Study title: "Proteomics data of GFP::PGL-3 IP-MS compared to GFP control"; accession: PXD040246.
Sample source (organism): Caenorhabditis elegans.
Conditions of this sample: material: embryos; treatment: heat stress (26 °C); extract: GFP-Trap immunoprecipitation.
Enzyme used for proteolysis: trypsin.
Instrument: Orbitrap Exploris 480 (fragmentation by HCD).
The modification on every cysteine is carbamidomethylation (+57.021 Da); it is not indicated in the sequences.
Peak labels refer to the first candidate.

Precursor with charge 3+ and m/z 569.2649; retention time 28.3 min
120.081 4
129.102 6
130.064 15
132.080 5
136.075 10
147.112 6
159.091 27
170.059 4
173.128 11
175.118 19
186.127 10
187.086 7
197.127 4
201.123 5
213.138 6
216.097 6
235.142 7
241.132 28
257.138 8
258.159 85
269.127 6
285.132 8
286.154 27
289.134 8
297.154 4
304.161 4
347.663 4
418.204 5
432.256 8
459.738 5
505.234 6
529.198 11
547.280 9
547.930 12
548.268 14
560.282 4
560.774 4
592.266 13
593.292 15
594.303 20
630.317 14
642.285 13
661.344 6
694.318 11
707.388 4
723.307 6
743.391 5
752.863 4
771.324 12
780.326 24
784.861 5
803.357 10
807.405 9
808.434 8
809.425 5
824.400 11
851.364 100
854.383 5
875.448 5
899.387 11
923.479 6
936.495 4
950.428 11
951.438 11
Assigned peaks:
175.118,y1 +R
304.161,y2 +E
432.256,y3 +K
547.280,y4 +D
694.318,y5 +M(ox)
347.663,y5²⁺
807.405,y6 +I
784.861,y12²⁺
285.132,b2 +HF
529.198,b4 +DE
642.285,b5 +L
771.324,b6 +E
899.387,b7 +Q
286.154,y2-H2O
630.317,y5-CH4SO
752.863,y12-CH4SO²⁺
257.138,a2
547.930,prec-CH4SO³⁺
120.081,imm. F
548.268,prec-CH4SO³⁺ M+1
Candidate: HFDELEQIM(ox)DKER
Confidence: 99%
Monoisotopic mass: 1704.7777 Da; Bond coverage: 11 of 12; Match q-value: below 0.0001; Protein: SWI/SNF complex subunit SMARCC2 (swsn-1, H8ESF3); Organism: Caenorhabditis elegans; Stretches of unproven order: D3-E4